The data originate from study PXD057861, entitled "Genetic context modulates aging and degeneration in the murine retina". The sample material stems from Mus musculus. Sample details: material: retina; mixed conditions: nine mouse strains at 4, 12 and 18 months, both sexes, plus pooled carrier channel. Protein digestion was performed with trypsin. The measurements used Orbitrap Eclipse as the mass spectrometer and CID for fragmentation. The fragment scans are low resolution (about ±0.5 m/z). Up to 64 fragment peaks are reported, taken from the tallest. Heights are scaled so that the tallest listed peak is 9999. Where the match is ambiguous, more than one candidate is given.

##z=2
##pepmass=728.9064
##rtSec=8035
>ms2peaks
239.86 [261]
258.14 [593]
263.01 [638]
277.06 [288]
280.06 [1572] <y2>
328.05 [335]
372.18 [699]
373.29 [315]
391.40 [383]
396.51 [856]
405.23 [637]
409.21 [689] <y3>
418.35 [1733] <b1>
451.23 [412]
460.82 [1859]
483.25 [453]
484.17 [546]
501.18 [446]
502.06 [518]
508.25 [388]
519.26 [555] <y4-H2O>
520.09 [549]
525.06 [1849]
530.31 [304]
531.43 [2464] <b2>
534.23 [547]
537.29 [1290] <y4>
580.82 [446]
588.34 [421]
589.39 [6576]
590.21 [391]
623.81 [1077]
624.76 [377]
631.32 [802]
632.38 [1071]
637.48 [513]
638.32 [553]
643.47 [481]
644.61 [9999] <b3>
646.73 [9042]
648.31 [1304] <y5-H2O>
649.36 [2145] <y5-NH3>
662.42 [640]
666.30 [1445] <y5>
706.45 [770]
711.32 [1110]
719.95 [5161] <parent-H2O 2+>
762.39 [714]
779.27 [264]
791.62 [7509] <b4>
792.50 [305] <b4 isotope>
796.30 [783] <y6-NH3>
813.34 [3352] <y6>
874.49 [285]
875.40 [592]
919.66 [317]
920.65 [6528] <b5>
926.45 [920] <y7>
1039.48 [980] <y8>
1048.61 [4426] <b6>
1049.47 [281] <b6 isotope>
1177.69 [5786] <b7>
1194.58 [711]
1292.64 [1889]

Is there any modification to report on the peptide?
Yes. The peptide carries the following: a TMTpro tag on the N-terminus.

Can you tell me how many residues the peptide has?
It contains 9 residues.

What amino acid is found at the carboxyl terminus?
F = phenylalanine.

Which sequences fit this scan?
[TMTpro]-IIIFEQENF (prob. 99%)

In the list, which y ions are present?
y2, y3, y4, y5, y6, y7 and y8.